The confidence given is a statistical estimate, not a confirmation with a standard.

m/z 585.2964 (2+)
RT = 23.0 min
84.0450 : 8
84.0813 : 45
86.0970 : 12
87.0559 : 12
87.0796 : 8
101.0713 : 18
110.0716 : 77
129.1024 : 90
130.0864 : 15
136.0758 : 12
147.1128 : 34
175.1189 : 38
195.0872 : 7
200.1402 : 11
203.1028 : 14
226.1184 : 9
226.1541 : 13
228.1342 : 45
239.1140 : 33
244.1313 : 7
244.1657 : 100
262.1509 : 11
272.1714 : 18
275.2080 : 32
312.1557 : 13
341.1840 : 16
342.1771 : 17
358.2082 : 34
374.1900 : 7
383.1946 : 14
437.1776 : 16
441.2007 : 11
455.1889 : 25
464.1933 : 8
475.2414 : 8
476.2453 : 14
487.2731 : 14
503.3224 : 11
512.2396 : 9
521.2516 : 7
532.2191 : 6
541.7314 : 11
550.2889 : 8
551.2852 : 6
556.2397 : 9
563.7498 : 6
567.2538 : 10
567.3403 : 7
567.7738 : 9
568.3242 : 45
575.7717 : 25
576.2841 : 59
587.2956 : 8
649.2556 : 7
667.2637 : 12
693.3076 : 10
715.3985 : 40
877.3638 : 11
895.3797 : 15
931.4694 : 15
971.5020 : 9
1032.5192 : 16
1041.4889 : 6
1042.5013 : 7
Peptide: HTTDPDIDKK
Reliability: 99%
Modified residues: none
Molecular formula: C49H80N14O19
Monoisotopic mass: 1168.5724 Da
Precursor mass error: +5.0 ppm
Share of listed intensity explained: 47%
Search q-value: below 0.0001
Source protein: Serine/threonine-protein kinase RIO1 (RIOK1, Q9BRS2)
Taxon: Homo sapiens
Neutral mass: 1168.578 Da
Assignments: {"imm K-NH3": 84.0813, "imm L/I": 86.0970, "imm H": 110.0716, "y1-H2O+": 129.1024, "y1-NH3+": 130.0864, "y1+": 147.1128, "b2+": 239.1140, "y2+": 275.2080, "b4-H2O+": 437.1776, "internal DPDI": 441.2007, "b4+": 455.1889, "y4+": 503.3224, "b9++": 512.2396, "precursor-H2O++": 576.2841, "b6-H2O+": 649.2556, "b6+": 667.2637, "y6+": 715.3985, "b8-H2O+": 877.3638, "b8+": 895.3797, "y8+": 931.4694, "y9+": 1032.5192}

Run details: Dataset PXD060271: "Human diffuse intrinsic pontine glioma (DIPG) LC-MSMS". Organism: Homo sapiens. The protease here was trypsin. Acquired on Q Exactive HF with HCD.